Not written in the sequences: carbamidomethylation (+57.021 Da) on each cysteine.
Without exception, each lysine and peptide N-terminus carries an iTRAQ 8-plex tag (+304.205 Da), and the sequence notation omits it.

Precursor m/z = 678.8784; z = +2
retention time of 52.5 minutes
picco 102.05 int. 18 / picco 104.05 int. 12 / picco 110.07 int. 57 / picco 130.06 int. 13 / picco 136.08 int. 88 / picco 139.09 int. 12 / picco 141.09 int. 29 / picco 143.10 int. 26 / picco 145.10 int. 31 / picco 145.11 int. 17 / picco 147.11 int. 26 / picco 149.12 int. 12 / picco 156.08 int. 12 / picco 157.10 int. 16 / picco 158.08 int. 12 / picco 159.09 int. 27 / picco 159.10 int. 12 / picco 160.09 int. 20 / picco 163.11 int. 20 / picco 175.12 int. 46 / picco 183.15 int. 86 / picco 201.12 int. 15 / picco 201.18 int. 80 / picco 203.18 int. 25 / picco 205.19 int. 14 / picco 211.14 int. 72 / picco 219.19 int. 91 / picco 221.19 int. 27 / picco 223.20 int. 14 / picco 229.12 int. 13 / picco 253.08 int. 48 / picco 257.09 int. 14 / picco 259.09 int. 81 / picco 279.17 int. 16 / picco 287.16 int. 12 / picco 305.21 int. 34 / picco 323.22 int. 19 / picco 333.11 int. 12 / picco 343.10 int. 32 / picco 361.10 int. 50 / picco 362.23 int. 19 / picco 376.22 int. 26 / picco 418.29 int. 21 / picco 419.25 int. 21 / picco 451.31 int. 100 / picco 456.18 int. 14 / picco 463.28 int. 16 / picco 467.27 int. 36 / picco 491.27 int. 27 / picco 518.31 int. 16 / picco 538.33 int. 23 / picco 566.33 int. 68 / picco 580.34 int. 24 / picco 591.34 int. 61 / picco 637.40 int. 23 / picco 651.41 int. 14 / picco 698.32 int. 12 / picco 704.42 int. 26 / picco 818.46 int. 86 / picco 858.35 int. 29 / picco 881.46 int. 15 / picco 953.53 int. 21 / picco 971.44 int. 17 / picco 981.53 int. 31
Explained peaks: y2 279.17; y3 376.22; b1 362.23; b2 463.28; b3 591.34; b4 704.42; b5 818.46; b6 981.53; a6 953.53; imm. Y 136.08
Sequence: GTQINYPLF, 99%
Modified residues: only the fixed ones; Monoisotopic mass: 1355.7392 Da; Error: +2.2 ppm; Species: Penaeus vannamei; Precursor neutral mass: 1355.742 Da; Termini: one end was not made by the enzyme; Residues the ladder does not order: L8-F9

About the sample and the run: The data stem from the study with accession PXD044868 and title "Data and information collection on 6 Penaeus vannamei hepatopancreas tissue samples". Organism: Penaeus vannamei. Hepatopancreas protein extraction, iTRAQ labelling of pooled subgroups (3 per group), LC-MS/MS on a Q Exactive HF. Conditions of this sample: material: hepatopancreas; treatment: white spot syndrome virus infection; time: 12 h post infection. Digestion was done with trypsin. MS instrument: Q Exactive HF.